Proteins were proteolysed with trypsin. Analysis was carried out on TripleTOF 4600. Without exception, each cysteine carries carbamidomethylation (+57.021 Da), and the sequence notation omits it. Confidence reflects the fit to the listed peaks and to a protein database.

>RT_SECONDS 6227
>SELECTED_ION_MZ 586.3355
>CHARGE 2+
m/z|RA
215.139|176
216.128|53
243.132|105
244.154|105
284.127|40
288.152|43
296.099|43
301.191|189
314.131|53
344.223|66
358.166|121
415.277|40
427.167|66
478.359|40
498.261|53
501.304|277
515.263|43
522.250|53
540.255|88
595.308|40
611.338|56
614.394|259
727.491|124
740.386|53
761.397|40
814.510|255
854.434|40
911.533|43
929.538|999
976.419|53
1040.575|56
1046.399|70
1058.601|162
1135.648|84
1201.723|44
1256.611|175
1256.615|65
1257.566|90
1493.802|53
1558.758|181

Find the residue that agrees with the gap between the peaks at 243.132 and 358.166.
The interval measures 115.034 and matches aspartate (D), residue mass 115.027.

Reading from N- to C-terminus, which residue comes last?
Lysine, written K.

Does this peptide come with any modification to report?
No, none.

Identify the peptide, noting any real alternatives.
1) LEDSLLSIGPK [99%]

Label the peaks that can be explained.
301.191: y3+, 501.304: y5+, 614.394: y6+, 727.491: y7+, 814.510: y8+, 929.538: y9+, 1058.601: y10+, 243.132: b2+, 358.166: b3+, 911.533: y9-H2O+, 1040.575: y10-H2O+, 740.386: b7-H2O+, 215.139: a2+